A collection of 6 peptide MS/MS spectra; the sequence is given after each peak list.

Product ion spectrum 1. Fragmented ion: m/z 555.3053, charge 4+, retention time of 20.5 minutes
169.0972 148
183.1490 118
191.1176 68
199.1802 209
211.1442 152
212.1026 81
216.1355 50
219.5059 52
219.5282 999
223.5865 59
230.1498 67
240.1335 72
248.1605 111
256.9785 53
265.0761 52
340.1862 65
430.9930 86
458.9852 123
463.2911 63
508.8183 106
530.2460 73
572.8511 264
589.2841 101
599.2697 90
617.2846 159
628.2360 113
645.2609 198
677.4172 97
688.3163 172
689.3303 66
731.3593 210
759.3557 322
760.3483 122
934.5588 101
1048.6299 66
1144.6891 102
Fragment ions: 230.1498 -> y2-H2O | 248.1605 -> y2 | 340.1862 -> internal PIE | 463.2911 -> y4 | 530.2460 -> b4 | 572.8511 -> y10(2+) | 589.2841 -> a5 | 599.2697 -> b5-H2O | 617.2846 -> b5 | 677.4172 -> y6 | 688.3163 -> b6 | 731.3593 -> a7 | 759.3557 -> b7 | 934.5588 -> y8 | 1144.6891 -> y10
Sequence: C(+57.02)RVNSAAFPAPIEKTISKTK
Match probability: 90%

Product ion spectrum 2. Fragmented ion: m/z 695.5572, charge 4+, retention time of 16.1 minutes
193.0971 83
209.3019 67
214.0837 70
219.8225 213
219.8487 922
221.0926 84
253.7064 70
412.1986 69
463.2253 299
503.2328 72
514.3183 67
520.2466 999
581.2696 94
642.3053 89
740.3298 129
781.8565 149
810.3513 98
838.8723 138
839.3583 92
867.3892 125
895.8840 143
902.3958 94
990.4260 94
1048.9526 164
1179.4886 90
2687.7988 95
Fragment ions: 193.0971 -> internal GY-CO | 221.0926 -> internal GY | 463.2253 -> y5 | 520.2466 -> y6 | 581.2696 -> b5 | 740.3298 -> y8 | 781.8565 -> y17(2+) | 810.3513 -> y18(2+) | 838.8723 -> y19(2+) | 867.3892 -> y20(2+) | 895.8840 -> y21(2+) | 902.3958 -> b8 | 1048.9526 -> b23(2+)
Sequence: SSYSRFSSSGGGGGGGRFSSSSGYGGGSSR
Match probability: 90%

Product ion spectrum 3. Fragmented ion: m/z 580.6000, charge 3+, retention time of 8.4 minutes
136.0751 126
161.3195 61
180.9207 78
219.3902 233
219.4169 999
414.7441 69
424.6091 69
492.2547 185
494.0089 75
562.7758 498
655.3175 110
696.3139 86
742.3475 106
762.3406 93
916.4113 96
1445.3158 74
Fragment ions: 136.0751 -> Y immonium | 492.2547 -> y4 | 655.3175 -> y5 | 696.3139 -> b8 | 742.3475 -> y6 | 916.4113 -> y8
Sequence: GRHGSGSGQSSSYGPYR
Match probability: 90%

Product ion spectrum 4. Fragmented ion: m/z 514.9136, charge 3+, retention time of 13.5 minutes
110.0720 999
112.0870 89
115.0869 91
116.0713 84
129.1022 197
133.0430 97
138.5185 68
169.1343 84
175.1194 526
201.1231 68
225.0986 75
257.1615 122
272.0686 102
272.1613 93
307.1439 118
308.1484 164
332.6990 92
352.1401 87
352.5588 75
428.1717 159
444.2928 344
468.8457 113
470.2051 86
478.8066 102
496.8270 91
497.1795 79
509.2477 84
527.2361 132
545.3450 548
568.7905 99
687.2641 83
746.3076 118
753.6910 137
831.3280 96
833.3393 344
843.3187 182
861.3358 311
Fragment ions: 110.0720 -> H immonium | 112.0870 -> R-NH3 immonium | 133.0430 -> C(cam) immonium | 175.1194 -> y1 | 225.0986 -> internal SH | 257.1615 -> y2-NH3 | 272.0686 -> b2 | 272.1613 -> internal TGL | 332.6990 -> y6-H2O(2+) | 428.1717 -> b3 | 444.2928 -> y4 | 509.2477 -> parent-NH3(3+) | 527.2361 -> b4 | 545.3450 -> y5 | 687.2641 -> b5 | 833.3393 -> a7 | 843.3187 -> b7-H2O | 861.3358 -> b7
Sequence: (-17.03)-QC(+57.02)RVC(+57.02)SSHTGLVR
Match probability: 99%

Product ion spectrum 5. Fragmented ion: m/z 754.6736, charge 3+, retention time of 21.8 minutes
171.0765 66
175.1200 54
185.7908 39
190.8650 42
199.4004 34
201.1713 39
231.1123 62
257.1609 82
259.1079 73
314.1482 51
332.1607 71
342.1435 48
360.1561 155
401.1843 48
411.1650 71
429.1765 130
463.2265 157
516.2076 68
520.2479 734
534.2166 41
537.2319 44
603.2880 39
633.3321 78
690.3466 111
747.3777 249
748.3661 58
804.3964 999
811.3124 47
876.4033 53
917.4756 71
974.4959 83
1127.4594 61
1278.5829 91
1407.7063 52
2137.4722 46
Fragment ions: 175.1200 -> y1 | 259.1079 -> b2-NH3 | 332.1607 -> y3-NH3 | 360.1561 -> b3-NH3 | 463.2265 -> y5 | 520.2479 -> y6 | 534.2166 -> b5-NH3 | 633.3321 -> y7 | 690.3466 -> y8 | 747.3777 -> y9 | 804.3964 -> y10 | 917.4756 -> y11 | 974.4959 -> y12 | 1278.5829 -> y15
Sequence: QFTSSSSMKGSC(+57.02)GIGGGIGGGSSR
Match probability: 90%

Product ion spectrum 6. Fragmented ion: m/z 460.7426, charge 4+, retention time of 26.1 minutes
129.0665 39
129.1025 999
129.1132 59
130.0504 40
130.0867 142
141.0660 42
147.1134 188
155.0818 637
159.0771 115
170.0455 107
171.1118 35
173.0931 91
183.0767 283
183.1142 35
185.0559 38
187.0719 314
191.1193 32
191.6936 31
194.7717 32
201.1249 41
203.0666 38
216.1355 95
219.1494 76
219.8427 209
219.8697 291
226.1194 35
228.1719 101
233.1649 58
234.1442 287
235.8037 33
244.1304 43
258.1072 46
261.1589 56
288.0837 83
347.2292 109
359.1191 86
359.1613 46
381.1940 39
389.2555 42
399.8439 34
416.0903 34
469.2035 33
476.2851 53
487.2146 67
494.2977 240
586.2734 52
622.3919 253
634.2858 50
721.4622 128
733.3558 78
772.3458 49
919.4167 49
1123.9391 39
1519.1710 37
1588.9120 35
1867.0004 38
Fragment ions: 129.1025 -> y1-H2O | 130.0867 -> y1-NH3 | 147.1134 -> y1 | 173.0931 -> a2 | 183.0767 -> b2-H2O | 216.1355 -> y2-H2O | 234.1442 -> y2 | 258.1072 -> b3 | 288.0837 -> internal DDG | 347.2292 -> y3 | 359.1191 -> internal DDGA | 389.2555 -> internal KFL | 476.2851 -> y4-H2O | 494.2977 -> y4 | 622.3919 -> y5 | 721.4622 -> y6
Sequence: EAGEVKDDGAFVKFLSK
Match probability: 90%

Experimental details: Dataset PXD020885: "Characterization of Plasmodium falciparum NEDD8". Taxonomy: Saccharomyces cerevisiae. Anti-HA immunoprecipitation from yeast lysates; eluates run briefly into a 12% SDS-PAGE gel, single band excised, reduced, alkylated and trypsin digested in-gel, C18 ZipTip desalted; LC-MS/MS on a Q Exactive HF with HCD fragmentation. Conditions of this sample: strain: BY4741; material: anti-HA immunoprecipitate of cell lysate; genotype: wild type; treatment: anti-HA immunoprecipitation; medium: YPD; extract: in-gel tryptic digest. Digestion protease: trypsin. Peptides were fragmented with HCD and the spectra were recorded on Q Exactive HF.